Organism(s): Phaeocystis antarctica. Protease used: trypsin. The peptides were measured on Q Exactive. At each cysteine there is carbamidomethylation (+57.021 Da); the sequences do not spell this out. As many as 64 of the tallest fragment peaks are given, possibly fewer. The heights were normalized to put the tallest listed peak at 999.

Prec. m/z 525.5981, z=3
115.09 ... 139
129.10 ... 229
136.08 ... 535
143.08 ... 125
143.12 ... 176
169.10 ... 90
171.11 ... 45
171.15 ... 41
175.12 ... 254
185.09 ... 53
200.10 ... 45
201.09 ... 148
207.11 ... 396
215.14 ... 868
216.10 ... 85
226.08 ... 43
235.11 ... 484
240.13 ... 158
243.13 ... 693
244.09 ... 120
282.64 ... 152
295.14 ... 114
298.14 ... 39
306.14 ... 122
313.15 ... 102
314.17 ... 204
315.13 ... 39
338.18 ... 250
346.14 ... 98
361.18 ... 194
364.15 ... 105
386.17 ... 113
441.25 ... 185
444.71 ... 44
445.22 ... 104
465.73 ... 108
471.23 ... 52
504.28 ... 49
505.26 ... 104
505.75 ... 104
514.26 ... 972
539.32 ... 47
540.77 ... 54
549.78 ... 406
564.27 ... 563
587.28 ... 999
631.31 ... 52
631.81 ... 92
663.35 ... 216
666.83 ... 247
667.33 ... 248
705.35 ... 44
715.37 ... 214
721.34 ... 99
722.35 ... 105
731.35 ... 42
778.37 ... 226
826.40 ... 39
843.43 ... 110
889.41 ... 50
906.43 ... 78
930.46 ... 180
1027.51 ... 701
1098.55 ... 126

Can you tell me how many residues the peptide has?
It has 14 residues.

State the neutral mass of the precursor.
Evaluating 3 × (m/z − 1.00728) gives 1573.772 Da.

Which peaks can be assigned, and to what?
y1 +R: 175.12
y3 +GE: 361.18
y5 +PE: 587.28
y6 +K: 715.37
y7 +Q: 843.43
y8 +S: 930.46
y8^2: 465.73
y9 +P: 1027.51
y9^2: 514.26
y10 +A: 1098.55
y10^2: 549.78
y11^2 +Y: 631.31
y12^2 +A: 666.83
y13^2 +E: 731.35
b2 +IE: 243.13
b3 +A: 314.17
y7-17: 826.40
y9-18^2: 505.26
y9-17^2: 505.75
y10-18^2: 540.77
a2: 215.14
AP internal: 169.10
PS internal: 185.09
EA internal: 201.09
AY-28 internal: 207.11
SQ internal: 216.10
AY internal: 235.11
PSQ-18 internal: 295.14
AYA internal: 306.14
PSQ internal: 313.15
EAY-18 internal: 346.14
EAY internal: 364.15
PSQK internal: 441.25
imm. Y: 136.08
y12^2+i: 667.33

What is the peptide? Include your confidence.
1. IEAYAPSQKPEGER (confidence 99%)

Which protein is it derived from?
Multifunctional fusion protein (rbcS, G9FID9), residues 125 to 138.

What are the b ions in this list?
b2 and b3.